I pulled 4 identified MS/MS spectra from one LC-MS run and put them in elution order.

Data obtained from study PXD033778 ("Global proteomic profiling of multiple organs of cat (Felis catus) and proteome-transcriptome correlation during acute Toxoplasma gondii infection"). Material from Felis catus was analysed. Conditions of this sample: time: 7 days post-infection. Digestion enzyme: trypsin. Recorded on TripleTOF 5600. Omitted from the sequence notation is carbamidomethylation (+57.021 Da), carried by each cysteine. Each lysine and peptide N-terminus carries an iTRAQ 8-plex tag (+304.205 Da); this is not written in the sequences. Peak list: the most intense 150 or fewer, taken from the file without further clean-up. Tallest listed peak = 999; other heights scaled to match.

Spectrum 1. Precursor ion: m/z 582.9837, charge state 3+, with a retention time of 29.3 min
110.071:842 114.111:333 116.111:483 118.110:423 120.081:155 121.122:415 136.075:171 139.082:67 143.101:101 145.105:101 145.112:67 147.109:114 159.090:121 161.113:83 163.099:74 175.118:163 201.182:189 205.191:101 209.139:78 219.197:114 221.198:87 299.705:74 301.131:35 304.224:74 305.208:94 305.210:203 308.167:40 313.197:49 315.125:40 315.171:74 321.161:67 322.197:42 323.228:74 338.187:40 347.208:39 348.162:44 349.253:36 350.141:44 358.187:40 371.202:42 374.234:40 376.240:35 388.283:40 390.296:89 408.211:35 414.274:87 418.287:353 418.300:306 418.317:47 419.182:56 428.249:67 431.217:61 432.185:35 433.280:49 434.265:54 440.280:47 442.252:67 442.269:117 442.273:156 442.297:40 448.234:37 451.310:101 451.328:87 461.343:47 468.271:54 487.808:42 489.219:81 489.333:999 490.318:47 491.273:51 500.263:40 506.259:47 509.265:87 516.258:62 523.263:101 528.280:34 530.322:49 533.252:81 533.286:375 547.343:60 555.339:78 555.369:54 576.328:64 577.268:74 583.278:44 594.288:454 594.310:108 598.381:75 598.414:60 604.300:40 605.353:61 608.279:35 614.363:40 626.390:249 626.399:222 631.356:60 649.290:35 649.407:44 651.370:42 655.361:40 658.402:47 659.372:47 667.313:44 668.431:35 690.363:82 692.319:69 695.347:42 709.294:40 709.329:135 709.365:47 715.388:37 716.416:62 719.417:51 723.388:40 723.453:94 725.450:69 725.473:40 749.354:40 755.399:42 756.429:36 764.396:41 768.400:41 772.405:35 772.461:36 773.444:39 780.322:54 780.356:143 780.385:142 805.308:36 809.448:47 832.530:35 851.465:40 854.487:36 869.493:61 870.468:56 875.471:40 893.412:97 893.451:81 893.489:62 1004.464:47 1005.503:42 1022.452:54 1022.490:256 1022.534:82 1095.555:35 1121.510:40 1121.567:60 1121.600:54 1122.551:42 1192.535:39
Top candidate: IAHVELADAGQYR
Match confidence: 99%
Mods: only the fixed ones | Bonds covered: 11 of 12 | Order taken from the database: G10-Q11
Ions assigned: 110.071 [immonium H] | 114.111 [reporter ion] | 116.111 [reporter ion] | 118.110 [reporter ion] | 121.122 [reporter ion] | 136.075 [immonium Y] | 175.118 [y1] | 305.210 [intact tag] | 321.161 [y2-NH3] | 338.187 [y2] | 390.296 [a1] | 418.300 [b1] | 448.234 [y3-H2O] | 461.343 [a2] | 489.333 [b2] | 523.263 [y4] | 577.268 [y5-NH3] | 594.310 [y5] | 626.390 [b3] | 709.329 [y6] | 725.450 [b4] | 780.356 [y7] | 854.487 [b5] | 893.451 [y8] | 1004.464 [y9-H2O] | 1022.490 [y9] | 1121.567 [y10]

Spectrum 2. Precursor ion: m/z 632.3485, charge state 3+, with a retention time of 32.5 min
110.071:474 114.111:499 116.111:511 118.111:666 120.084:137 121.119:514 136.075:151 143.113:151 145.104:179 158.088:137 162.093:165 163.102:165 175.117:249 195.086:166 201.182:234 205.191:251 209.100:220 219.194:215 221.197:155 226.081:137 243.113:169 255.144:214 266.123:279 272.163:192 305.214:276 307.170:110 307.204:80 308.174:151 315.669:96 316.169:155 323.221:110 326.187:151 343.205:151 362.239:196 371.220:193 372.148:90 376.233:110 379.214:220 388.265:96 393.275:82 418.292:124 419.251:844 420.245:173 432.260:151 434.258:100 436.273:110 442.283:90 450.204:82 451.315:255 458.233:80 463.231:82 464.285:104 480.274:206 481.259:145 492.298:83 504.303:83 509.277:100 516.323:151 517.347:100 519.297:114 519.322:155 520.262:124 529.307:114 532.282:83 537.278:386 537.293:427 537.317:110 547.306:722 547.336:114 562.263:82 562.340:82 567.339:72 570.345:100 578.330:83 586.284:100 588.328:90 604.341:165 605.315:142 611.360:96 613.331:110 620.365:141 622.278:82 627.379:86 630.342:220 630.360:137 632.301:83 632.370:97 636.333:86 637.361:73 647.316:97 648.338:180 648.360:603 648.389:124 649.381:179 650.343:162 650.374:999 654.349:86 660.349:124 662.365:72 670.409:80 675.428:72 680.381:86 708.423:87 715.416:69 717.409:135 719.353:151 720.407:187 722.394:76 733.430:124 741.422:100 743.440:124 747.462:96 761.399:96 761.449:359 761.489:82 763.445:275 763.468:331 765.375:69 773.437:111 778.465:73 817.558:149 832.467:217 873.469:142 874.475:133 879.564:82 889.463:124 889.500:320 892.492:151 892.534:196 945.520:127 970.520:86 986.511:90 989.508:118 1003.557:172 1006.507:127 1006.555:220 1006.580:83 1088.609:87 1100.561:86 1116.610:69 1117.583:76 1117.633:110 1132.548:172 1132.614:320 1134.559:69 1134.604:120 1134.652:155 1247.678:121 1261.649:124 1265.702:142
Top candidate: NQTLQNEILGHAPR
Match confidence: 99%
Mods: only the fixed ones | Bonds covered: 12 of 13 | Order taken from the database: A12-P13
Ions assigned: 110.071 [immonium H] | 114.111 [reporter ion] | 116.111 [reporter ion] | 118.111 [reporter ion] | 121.119 [reporter ion] | 175.117 [y1] | 255.144 [y2-NH3] | 266.123 [int GHA] | 305.214 [intact tag] | 308.174 [int LGH] | 326.187 [y3-NH3] | 343.205 [y3] | 372.148 [int QNE] | 419.251 [b1] | 480.274 [y4] | 519.322 [a2] | 520.262 [y5-NH3] | 529.307 [b2-H2O] | 537.293 [y5] | 547.306 [b2] | 620.365 [a3] | 630.360 [b3-H2O] | 648.360 [b3] | 650.374 [y6] | 743.440 [b4-H2O] | 761.449 [b4] | 763.468 [y7] | 889.500 [b5] | 892.492 [y8] | 986.511 [b6-NH3] | 989.508 [y9-NH3] | 1003.557 [b6] | 1006.555 [y9] | 1116.610 [y10-H2O] | 1117.583 [y10-NH3] | 1134.604 [y10] | 1247.678 [y11]

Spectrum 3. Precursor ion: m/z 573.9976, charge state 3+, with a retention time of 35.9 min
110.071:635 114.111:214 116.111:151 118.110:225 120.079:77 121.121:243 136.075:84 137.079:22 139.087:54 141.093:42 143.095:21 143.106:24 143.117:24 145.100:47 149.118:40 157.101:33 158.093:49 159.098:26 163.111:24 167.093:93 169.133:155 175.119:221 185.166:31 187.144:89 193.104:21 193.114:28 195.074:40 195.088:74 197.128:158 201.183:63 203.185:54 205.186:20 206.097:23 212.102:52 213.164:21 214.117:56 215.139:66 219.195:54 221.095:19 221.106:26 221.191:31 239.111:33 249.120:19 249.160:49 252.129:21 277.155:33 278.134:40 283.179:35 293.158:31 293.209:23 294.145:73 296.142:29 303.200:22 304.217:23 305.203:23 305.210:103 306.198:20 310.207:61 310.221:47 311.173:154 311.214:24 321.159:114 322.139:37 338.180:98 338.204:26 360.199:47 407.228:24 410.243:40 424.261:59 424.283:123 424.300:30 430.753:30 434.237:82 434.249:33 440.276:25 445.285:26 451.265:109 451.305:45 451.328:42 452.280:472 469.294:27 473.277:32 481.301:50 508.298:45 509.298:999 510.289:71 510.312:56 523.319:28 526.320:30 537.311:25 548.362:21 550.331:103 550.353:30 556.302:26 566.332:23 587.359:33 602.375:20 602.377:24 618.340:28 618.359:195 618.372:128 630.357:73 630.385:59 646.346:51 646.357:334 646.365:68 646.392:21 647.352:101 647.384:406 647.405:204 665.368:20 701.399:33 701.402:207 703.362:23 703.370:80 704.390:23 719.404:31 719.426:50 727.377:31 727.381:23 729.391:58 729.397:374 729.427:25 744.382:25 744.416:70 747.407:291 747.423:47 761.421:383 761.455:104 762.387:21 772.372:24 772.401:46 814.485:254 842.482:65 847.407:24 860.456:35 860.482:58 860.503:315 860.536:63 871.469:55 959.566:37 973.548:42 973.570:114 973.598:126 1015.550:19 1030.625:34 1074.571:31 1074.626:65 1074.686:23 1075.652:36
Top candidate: FGHTLVNPVLYR
Match confidence: 99%
Mods: only the fixed ones | Bonds covered: 11 of 11 | Order taken from the database: none
Ions assigned: 110.071 [immonium H] | 114.111 [reporter ion] | 116.111 [reporter ion] | 118.110 [reporter ion] | 121.121 [reporter ion] | 136.075 [immonium Y] | 137.079 [immonium Y M+1] | 158.093 [y1-NH3] | 167.093 [int GH-CO] | 169.133 [int PV-CO] | 175.119 [y1] | 187.144 [int TL-CO] | 195.088 [int GH] | 197.128 [int PV] | 212.102 [int NP] | 214.117 [int VN] | 215.139 [int TL] | 239.111 [int HT] | 249.160 [int LY-CO] | 277.155 [int LY] | 305.210 [intact tag] | 311.173 [int VNP] | 321.159 [y2-NH3] | 338.180 [y2] | 424.283 [a1] | 430.753 [b5 2+] | 434.237 [y3-NH3] | 451.265 [y3] | 452.280 [b1] | 473.277 [int PVLY] | 481.301 [a2] | 509.298 [b2] | 537.311 [b7 2+] | 550.331 [y4] | 618.372 [a3] | 630.357 [y5-NH3] | 646.365 [b3] | 647.384 [y5] | 729.397 [b4-H2O] | 744.416 [y6-NH3] | 747.407 [b4] | 761.421 [y6] | 842.482 [b5-H2O] | 860.503 [b5] | 959.566 [b6] | 973.570 [y8] | 1074.626 [y9]

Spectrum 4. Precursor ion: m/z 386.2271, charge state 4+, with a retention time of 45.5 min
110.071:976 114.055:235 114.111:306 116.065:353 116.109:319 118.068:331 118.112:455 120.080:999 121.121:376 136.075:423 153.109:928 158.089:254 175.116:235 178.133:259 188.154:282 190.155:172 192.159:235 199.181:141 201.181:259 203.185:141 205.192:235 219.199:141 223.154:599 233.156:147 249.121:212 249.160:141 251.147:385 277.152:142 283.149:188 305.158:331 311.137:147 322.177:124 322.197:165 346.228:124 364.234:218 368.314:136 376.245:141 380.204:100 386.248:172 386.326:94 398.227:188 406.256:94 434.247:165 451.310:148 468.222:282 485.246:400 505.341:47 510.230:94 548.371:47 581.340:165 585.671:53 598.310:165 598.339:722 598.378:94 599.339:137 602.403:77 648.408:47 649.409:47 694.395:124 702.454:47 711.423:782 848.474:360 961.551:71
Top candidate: EFIHILYFR
Match confidence: 90%
Mods: only the fixed ones | Bonds covered: 7 of 8 | Order taken from the database: Y7-F8
Ions assigned: 110.071 [immonium H] | 114.111 [reporter ion] | 116.109 [reporter ion] | 118.112 [reporter ion] | 121.121 [reporter ion] | 136.075 [immonium Y] | 158.089 [y1-NH3] | 175.116 [y1] | 223.154 [int IH-CO] | 251.147 [int IH] | 277.152 [int LY] | 305.158 [y2-NH3] | 311.137 [int YF] | 406.256 [a1] | 434.247 [b1] | 468.222 [y3-NH3] | 485.246 [y3] | 598.339 [y4] | 599.339 [y4 M+1] | 694.395 [b3] | 711.423 [y5] | 848.474 [y6] | 961.551 [y7]